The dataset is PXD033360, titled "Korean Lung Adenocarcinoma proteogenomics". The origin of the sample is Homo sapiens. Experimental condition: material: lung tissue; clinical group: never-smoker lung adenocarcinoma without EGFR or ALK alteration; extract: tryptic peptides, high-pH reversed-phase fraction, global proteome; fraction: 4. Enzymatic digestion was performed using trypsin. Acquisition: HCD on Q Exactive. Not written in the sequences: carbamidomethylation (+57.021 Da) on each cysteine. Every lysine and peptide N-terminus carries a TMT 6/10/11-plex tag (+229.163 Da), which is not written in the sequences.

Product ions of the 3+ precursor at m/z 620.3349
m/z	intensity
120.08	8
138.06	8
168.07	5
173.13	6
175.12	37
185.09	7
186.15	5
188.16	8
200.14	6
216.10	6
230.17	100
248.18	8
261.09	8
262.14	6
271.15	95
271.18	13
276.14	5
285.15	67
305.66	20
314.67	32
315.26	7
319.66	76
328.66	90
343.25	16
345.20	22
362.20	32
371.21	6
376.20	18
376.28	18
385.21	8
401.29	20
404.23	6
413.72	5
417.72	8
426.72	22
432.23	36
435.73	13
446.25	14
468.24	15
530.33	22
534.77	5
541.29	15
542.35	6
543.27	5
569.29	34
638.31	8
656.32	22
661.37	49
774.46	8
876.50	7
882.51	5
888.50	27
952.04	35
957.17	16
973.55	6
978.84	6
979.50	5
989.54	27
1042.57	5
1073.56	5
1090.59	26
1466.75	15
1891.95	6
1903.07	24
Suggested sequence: DSHSLTTNIMEILR
Probability correct: 99%
Molecular formula: C76[13C]4H136N21[15N]O26S
Theoretical neutral mass: 1857.9821 Da
Mass error: +0.4 ppm
Explained intensity: 62%
Cleavages seen: 12 of 13
Species: Homo sapiens
Measured neutral mass: 1857.983 Da
Peak annotations:
y1: 175.12
internal TN: 216.10
whole tag: 230.17
internal ME: 261.09
y2-17: 271.18
b3-18(2+): 276.14
b3(2+): 285.15
b4-18(2+): 319.66
b4(2+): 328.66
b1: 345.20
b5-18(2+): 376.20
b5(2+): 385.21
y3: 401.29
a2: 404.23
b6-18(2+): 426.72
b2: 432.23
b6(2+): 435.73
y4: 530.33
a3: 541.29
b8(2+): 543.27
b3: 569.29
b4-18: 638.31
b4: 656.32
y5: 661.37
y6: 774.46
y7: 888.50
y8: 989.54
y9: 1090.59